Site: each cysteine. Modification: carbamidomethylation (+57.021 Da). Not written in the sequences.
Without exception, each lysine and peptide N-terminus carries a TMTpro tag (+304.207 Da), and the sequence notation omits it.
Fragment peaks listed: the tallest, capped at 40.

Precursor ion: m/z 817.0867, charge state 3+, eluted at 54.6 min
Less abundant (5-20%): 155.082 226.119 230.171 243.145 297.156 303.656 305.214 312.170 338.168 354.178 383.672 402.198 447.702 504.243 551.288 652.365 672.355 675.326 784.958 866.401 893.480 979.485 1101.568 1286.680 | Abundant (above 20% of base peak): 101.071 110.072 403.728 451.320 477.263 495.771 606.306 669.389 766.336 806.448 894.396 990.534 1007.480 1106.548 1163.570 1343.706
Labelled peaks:
451.320 → y1
669.389 → y2
806.448 → y3
403.728 → y3(2+)
893.480 → y4
990.534 → y5
495.771 → y5(2+)
1286.680 → y8
1343.706 → y9
672.355 → y9(2+)
477.263 → b2
606.306 → b3
766.336 → b4
894.396 → b5
1007.480 → b6
1106.548 → b7
1163.570 → b8
652.365 → y2-NH3
1101.568 → y6-NH3
551.288 → y6-NH3(2+)
866.401 → a5
979.485 → a6
155.082 → GP internal
226.119 → QP internal
297.156 → PAQ internal
354.178 → GPAQ internal
101.071 → immonium Q
110.072 → immonium H
305.214 → whole tag
Best candidate: GDECQLVGPAQPSHW(diox)K (confidence 0.90)
PTMs: dioxidation on W15
Formula: C94[13C]14H167N25[15N]4O33S
Theoretical neutral mass: 2448.2353 Da
Share of listed intensity explained: 85%
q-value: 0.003
Neutral mass: 2448.238 Da

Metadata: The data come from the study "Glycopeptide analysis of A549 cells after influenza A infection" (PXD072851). Experimental condition: organism: Homo sapiens; influenza A virus; strain: A549; material: cells; fraction: F13. Cleaved with trypsin. Note that fragmentation was by HCD.